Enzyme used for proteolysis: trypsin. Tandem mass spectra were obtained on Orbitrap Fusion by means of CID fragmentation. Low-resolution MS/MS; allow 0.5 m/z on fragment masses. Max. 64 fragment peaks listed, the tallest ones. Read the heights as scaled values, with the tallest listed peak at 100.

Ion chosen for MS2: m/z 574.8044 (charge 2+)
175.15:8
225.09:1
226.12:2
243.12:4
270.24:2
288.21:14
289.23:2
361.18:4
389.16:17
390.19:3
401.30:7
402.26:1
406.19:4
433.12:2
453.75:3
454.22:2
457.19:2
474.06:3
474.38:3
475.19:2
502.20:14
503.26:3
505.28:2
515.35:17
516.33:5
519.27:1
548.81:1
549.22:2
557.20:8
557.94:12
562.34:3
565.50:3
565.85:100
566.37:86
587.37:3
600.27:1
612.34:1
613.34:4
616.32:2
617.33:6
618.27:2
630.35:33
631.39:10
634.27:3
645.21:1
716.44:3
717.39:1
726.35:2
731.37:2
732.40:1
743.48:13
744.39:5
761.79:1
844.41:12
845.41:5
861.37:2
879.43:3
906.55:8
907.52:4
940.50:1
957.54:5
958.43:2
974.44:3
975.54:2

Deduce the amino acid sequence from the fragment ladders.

Precursor m/z 574.8044, charge 2+, neutral mass 1147.594 Da.

The y ladder begins at 19.018 (water plus a proton) and is read from the C-terminus:
y1 175.15: +156.13 = R
y2 288.21: +113.06 = L/I
y3 401.30: +113.09 = L/I
y4 515.35: +114.05 = N
y5 630.35: +115.00 = D
y6 743.48: +113.13 = L/I
y7 906.55: +163.07 = Y
Step from the last y ion to MH+: 242.05 = a gap that fits E + L/I, or K/Q + N (order open)

b fragments, read from the N-terminus, starting with one proton (1.007):
b2 243.12: +242.11 = a gap that fits E + L/I, or K/Q + N (order open)
b3 406.19: +163.07 = Y
b4 519.27: +113.08 = L/I
b5 634.27: +115.00 = D
b? 974.44: +340.17 = unidentified residues
Last b ion to MH+ minus water: 156.15 = R

These steps get as far as {242.11}YLDNLLR, leaving the gaps open. Leu and Ile weigh the same, so both are written L.

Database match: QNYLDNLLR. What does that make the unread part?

242.11: QN, 242.102 by calculation
The peptide's calculated mass is 1147.599 Da.

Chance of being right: 99%
Ions assigned:
175.15 y1
288.21 y2
401.30 y3
515.35 y4
630.35 y5
743.48 y6
906.55 y7
453.75 y7(2+)
243.12 b2
406.19 b3
519.27 b4
634.27 b5
974.44 b8
270.24 y2-H2O
613.34 y5-NH3
389.16 b3-NH3
502.20 b4-NH3
616.32 b5-H2O
617.33 b5-NH3
731.37 b6-NH3
844.41 b7-NH3
957.54 b8-NH3
565.85 p-H2O(2+)
390.19 b3-NH3+i
402.26 y3+i
503.26 b4-NH3+i
516.33 y4+i
618.27 b5-NH3+i
631.39 y5+i
732.40 b6-NH3+i
744.39 y6+i
845.41 b7-NH3+i
907.52 y7+i
958.43 b8-NH3+i
975.54 b8+i